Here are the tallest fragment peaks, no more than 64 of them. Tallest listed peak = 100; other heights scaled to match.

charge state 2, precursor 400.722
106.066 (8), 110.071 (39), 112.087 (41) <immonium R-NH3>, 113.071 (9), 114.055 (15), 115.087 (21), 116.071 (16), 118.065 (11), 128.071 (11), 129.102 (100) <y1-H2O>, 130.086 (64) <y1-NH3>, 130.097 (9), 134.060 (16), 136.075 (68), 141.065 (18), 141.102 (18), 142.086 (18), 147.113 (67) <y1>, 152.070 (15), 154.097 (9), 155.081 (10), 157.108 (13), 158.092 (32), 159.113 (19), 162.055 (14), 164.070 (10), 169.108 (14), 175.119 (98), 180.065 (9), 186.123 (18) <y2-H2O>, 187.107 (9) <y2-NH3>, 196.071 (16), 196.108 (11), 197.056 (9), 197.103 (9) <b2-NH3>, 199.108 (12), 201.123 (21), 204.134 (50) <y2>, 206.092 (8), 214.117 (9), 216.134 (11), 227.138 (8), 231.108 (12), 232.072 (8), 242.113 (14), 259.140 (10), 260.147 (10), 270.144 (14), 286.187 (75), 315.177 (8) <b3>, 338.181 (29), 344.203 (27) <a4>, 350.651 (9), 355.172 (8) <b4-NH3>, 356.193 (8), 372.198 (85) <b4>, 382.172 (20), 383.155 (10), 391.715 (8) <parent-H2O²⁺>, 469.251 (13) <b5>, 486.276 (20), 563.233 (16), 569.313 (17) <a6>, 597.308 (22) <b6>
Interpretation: RGTGPQGK (confident, 98%)
PTMs: none
Monoisotopic mass: 799.4300 Da
Explained intensity: 38%
Cleavages seen: 5 of 7
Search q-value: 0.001
Taxon: Brugia malayi
Precursor neutral mass: 799.429 Da

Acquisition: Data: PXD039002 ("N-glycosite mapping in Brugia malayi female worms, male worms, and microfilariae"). The sample under study is from Brugia malayi. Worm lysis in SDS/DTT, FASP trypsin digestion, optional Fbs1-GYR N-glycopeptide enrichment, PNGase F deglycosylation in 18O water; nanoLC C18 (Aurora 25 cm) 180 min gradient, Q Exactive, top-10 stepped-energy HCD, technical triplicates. The sample: material: microfilariae; time: microfilariae; treatment: PNGase F deglycosylation in 18O water; extract: total tryptic peptides (no enrichment). Proteins were cut into peptides with trypsin. Instrument: Q Exactive, HCD.